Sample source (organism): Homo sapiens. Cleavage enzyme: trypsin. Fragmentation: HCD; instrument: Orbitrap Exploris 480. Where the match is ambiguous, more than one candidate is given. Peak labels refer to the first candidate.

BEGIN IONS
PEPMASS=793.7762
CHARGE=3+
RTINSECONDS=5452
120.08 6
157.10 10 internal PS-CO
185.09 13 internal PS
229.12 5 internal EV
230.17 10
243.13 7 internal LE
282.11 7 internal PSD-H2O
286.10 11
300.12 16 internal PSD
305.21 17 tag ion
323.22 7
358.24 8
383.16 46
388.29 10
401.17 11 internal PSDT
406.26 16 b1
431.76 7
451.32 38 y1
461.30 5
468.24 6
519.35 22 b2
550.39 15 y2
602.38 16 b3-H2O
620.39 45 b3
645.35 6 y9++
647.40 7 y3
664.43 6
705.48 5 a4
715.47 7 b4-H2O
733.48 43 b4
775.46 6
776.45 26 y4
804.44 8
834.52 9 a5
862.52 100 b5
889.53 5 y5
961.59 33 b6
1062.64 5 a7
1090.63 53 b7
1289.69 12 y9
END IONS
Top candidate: (tmtpro)-TITLEVEPSDTIEN(-nh3)VK(tmtpro)
Certainty: low
Competing matches: nothing close
Precursor neutral mass: 2378.307 Da